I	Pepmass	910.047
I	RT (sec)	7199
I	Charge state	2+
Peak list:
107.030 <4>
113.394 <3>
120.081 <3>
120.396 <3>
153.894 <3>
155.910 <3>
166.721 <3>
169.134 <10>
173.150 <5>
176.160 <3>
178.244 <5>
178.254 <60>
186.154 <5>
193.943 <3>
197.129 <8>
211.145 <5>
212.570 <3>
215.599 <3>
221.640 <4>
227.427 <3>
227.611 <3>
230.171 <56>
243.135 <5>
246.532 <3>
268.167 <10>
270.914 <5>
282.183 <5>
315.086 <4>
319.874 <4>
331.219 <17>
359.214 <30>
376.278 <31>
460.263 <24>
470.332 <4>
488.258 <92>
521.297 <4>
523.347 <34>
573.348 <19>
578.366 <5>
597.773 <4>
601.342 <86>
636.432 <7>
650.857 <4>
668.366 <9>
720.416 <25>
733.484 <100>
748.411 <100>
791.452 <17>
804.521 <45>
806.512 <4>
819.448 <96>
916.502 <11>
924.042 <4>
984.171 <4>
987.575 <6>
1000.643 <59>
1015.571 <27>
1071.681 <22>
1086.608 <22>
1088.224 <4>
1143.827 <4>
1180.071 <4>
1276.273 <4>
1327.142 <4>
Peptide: (tmt)-EELFAPVAPLFK(tmt)
Probability correct: 99%
Modified residues: a TMT 6/10/11-plex tag on the N-terminus and a TMT 6/10/11-plex tag on K12; Matched intensity: 83%; Species: Desulfitobacterium hafniense; Neutral mass: 1818.079 Da; Residues whose order the peaks leave open: none
Assigned peaks:
120.081: imm(F)
169.134: internal-PV-CO
197.129: internal-PV
211.145: internal-PL
230.171: cleaved tag
243.135: internal-EL
268.167: internal-APV
282.183: internal-APL
331.219: a1
359.214: b1
376.278: y1
460.263: a2
488.258: b2
523.347: y2
573.348: a3
601.342: b3
636.432: y3
720.416: a4
733.484: y4
748.411: b4
791.452: a5
804.521: y5
819.448: b5
916.502: b6
987.575: a7
1000.643: y7
1015.571: b7
1071.681: y8
1086.608: b8

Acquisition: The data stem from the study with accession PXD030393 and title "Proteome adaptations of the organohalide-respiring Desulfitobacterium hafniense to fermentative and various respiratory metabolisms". The sample material stems from Desulfitobacterium hafniense DCB-2. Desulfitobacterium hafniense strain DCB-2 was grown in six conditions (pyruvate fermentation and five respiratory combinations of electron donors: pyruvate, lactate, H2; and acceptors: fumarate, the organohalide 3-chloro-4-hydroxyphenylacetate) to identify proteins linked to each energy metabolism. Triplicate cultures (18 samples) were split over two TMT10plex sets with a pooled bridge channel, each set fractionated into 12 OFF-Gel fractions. Enzymatic digestion was performed using trypsin. Note that the data were acquired on Orbitrap Fusion Lumos with HCD fragmentation.